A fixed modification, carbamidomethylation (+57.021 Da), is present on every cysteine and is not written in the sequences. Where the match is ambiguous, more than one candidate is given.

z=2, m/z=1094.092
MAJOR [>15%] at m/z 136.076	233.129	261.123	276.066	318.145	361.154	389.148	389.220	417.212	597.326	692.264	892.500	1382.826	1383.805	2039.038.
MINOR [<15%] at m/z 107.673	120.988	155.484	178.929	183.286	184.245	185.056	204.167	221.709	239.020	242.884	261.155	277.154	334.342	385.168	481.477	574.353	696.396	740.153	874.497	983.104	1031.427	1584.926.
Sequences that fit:
* CDIPYGVPEGTVLVLTVLNK - 0.90
Formula: C99H163N23O30S | Calculated mass: 2186.1657 Da | Matched intensity: 46% | Bond coverage: 5 of 19 | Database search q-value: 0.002 | Protein match: PASTA domain containing protein (TPE_2737, S6A9A0) | Position in protein: 302-321 | Residues whose order the peaks leave open: C1-D2, P4-V7, P8-L15, T16-L18, N19-K20
Fragment assignments: imm(Y) at 136.08, y2 at 261.16, b2 at 276.07, PYG internal at 318.15, a3 at 361.15, b3 at 389.15, PYGV internal at 417.21, y5 at 574.35, PEGTVL internal at 597.33, y13 at 1382.83

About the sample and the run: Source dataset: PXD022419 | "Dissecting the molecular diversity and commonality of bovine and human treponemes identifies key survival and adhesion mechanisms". The sample: organism: Treponema pedis; material: cell pellet. The peptides come from proteins digested with trypsin. Measurements were performed with Q Exactive as the instrument.